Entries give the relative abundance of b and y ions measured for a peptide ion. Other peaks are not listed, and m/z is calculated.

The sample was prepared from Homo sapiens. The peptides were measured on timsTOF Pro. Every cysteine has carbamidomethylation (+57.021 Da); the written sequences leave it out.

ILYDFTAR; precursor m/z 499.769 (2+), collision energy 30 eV
{772.362, 1000} y6
{609.299, 560} y5
{494.272, 349} y4
{347.204, 313} y3
{885.446, 308} y7

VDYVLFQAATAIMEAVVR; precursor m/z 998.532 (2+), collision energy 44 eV
{444.293, 1000} y4
{1060.582, 744} y10
{1179.604, 732} b11
{378.166, 720} b3
{477.234, 708} b4
{737.387, 561} b6

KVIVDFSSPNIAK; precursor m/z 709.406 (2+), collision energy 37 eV
{218.150, 1000} y2
{716.394, 941} y7
{542.330, 792} y5
{555.350, 792} b5
{629.362, 615} y6
{341.255, 570} b3
{1190.642, 511} y11
{1087.578, 326} b10
{1289.710, 319} y12
{978.489, 207} y9
{331.234, 74} y3

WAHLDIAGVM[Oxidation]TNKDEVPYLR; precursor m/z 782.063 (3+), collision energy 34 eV
{804.906, 1000} y14++
{769.388, 993} y13++
{918.962, 949} y16++
{1079.552, 877} y19++
{1537.768, 862} y13
{508.267, 790} b4
{861.448, 783} y15++
{606.298, 717} b11++
{975.504, 717} y17++
{617.825, 645} y10++
{510.280, 623} y8++
{776.430, 602} y6
{623.294, 587} b5
{807.415, 558} b7
{548.319, 543} y4
{1019.552, 536} y8
{395.183, 529} b3
{963.505, 471} b9
{736.378, 457} b6
{864.436, 457} b8
{1234.643, 391} y10
{891.457, 377} y7
{1133.595, 348} y9
{1044.033, 341} y18++
{849.401, 239} b15++
{784.880, 65} b14++
{1110.540, 65} b10

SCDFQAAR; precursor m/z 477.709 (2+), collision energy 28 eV
{592.320, 1000} y5
{707.347, 820} y6
{445.252, 731} y4
{867.378, 442} y7
{317.193, 332} y3
{363.097, 290} b3

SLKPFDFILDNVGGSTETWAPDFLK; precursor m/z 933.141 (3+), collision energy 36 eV
{846.436, 1000} b16++
{695.374, 886} b12++
{690.382, 718} y6
{977.509, 638} y8
{645.840, 624} b11++
{1207.599, 543} y10
{407.265, 456} y3
{619.345, 450} y5
{1294.631, 403} y11
{754.375, 389} y14++
{1408.674, 349} y13
{835.435, 342} b7
{1176.630, 309} b10
{1196.079, 275} b22++
{876.461, 195} y7
{329.218, 87} b3

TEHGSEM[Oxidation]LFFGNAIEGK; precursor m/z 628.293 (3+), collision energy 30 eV
{517.298, 1000} y5
{451.190, 713} b8++
{333.177, 573} y3
{891.412, 568} y16++
{901.372, 542} b8
{368.156, 474} b3
{631.341, 422} y6
{688.362, 422} y7
{686.334, 406} y12++
{641.253, 391} b6
{425.178, 385} b4
{1048.440, 370} b9
{788.288, 354} b7
{548.295, 302} y10++
{446.261, 297} y4
{835.431, 245} y8
{683.790, 234} b12++
{982.499, 104} y9

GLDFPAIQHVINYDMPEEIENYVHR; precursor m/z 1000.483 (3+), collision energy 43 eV
{714.382, 1000} b7
{643.312, 968} y10++
{286.140, 774} b3
{979.500, 669} b9
{433.208, 629} b4
{688.353, 548} y5
{1059.522, 524} y8
{312.178, 508} y2
{1285.617, 508} y10
{766.346, 484} y12++
{1416.658, 347} y11
{930.479, 331} y7

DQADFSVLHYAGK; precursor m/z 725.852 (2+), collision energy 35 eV
{874.478, 1000} y8
{244.093, 917} b2
{430.157, 917} b4
{575.294, 754} y5
{787.446, 693} y7
{1136.573, 614} y10
{315.130, 566} b3
{1013.469, 518} b9
{1247.569, 491} b11
{1207.611, 487} y11
{275.171, 478} y3
{1021.547, 412} y9
{438.235, 399} y4
{763.326, 324} b7
{876.410, 298} b8
{577.225, 294} b5
{664.257, 254} b6
{1304.591, 202} b12
{688.378, 184} y6
{1176.532, 171} b10

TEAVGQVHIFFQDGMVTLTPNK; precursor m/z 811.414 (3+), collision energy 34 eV
{411.709, 1000} b8++
{1101.572, 956} y20++
{679.349, 941} b12++
{1016.520, 891} y18++
{822.410, 883} b8
{736.862, 854} b13++
{960.518, 847} y9
{673.388, 839} y6
{903.497, 795} y8
{880.427, 781} b16++
{302.135, 737} b3
{923.980, 730} y16++
{458.225, 723} b5
{1166.094, 715} y21++
{386.732, 693} y7++
{459.256, 679} y4
{358.208, 664} y3
{401.203, 643} b4
{602.306, 518} y11++
{572.340, 496} y5
{1082.563, 482} b10
{772.456, 445} y7
{1229.631, 380} b11
{1203.604, 299} y11
{1075.545, 182} y10
{1357.690, 175} b12

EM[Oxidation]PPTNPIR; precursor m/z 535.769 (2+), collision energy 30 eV
{499.299, 1000} y4
{277.085, 808} b2
{697.399, 808} y6
{600.346, 768} y5
{794.452, 758} y7
{385.256, 303} y3